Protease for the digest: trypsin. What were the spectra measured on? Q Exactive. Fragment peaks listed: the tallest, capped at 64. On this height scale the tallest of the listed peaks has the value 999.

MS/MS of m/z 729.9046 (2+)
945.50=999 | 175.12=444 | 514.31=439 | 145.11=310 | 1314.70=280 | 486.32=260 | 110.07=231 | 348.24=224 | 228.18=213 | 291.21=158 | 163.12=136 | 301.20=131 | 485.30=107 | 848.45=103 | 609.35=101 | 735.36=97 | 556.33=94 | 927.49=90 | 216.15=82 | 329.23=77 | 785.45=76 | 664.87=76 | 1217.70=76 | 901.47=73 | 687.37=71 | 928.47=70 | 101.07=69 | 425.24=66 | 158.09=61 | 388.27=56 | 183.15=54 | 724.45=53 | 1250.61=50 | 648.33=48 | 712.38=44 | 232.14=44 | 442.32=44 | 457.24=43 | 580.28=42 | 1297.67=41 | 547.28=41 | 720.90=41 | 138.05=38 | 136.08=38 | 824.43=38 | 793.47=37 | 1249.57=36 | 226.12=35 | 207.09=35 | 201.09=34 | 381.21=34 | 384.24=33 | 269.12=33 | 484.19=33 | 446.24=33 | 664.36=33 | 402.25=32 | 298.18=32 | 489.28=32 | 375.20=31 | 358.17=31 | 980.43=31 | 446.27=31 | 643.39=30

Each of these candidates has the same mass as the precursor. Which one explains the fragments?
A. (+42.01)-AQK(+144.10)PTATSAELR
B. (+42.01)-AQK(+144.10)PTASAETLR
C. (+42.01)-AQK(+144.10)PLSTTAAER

Answer C: (+42.01)-AQK(+144.10)PLSTTAAER. Matching the b and y ions to the spectrum gives 6 for A, 6 for B and 12 for C.

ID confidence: very strong
Peaks accounted for:
y1	175.12
y3	375.20
y4	446.24
y5	547.28
y6	648.33
y7	735.36
y8	848.45
y9	945.50
y10	1217.70
y10^2	609.35
b3	514.31
b5	724.45
y1-NH3	158.09
y3-NH3	358.17
y9-H2O	927.49
y9-NH3	928.47
y11-NH3^2	664.87
b6-H2O	793.47
a3	486.32
parent-H2O^2	720.90
int AE	201.09
int PLS	298.18
imm(Q)	101.07
whole tag	145.11